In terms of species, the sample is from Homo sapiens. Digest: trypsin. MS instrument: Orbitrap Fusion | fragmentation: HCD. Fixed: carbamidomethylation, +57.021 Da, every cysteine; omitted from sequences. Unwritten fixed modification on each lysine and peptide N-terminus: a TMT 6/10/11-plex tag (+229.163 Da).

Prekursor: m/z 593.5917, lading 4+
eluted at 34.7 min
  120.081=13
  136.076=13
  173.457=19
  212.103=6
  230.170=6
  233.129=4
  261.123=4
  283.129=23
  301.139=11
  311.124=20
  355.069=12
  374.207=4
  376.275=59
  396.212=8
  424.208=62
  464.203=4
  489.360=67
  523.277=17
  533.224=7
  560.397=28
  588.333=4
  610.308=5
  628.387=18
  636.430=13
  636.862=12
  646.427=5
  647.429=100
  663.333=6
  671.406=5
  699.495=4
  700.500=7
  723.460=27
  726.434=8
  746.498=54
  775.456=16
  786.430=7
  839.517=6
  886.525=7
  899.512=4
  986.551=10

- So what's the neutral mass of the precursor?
  2370.338 Da; that is (m/z − 1.00728) times 4.

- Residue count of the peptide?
  17 residues.

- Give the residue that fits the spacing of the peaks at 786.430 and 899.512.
  The two peaks differ by 113.082; this matches leucine or isoleucine (L/I), residue mass 113.084.

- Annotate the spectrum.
  376.275 y1, 671.406 y4, 786.430 y5, 899.512 y6, 588.333 y8++, 636.862 y9++, 628.387 b4, 775.456 b5, 986.551 b7, 374.207 LPY internal, 120.081 F immonium, 136.076 Y immonium, 230.170 whole tag

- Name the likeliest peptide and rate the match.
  {"LGLDFPNLPYLIDGTHK": "99%"}

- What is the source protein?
  Glutathione S-transferase Mu 2 (GSTM2, P28161), residues 53 to 69.

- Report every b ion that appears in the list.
  b4, b5 and b7.

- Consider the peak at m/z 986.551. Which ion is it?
  Ion: b7. m/z: 986.551. Corresponds to the first 7 residues (LGLDFPN), charge 1+.

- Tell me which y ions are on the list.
  y1, y4, y5, y6, y8 and y9.